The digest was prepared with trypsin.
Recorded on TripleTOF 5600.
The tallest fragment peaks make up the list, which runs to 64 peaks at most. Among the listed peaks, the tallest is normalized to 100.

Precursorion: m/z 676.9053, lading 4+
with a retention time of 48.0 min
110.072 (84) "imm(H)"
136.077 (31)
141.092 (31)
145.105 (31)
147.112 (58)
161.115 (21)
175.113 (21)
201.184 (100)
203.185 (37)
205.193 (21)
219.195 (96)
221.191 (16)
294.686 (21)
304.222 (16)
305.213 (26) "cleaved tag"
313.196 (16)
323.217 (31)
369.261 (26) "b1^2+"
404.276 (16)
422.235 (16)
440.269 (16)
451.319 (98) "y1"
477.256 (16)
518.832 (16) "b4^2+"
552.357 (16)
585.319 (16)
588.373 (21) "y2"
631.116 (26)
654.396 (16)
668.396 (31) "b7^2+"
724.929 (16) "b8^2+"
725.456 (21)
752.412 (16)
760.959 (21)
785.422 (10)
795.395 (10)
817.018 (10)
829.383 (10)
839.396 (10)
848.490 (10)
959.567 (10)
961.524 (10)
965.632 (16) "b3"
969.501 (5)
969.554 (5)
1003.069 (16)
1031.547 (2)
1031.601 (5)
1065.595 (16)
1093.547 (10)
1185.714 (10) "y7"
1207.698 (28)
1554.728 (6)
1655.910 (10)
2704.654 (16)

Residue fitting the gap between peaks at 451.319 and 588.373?
Here the gap is 137.054, a match for histidine (H) with its residue mass of 137.059.

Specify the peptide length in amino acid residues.
The peptide is 16 residues long.

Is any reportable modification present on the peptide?
Yes, the peptide carries an iTRAQ 8-plex tag on the N-terminus, an iTRAQ 8-plex tag on K1 and an iTRAQ 8-plex tag on K16.

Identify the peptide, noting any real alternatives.
[iTRAQ8plex]-K[iTRAQ8plex]LDAGNQLALIEELHK[iTRAQ8plex]
Est. probability: 0.99

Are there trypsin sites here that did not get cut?
1 (after K1).

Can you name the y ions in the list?
y1, y2 and y7.

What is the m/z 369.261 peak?
m/z 369.261 is b1^2+: the first residue (K), charge 2+.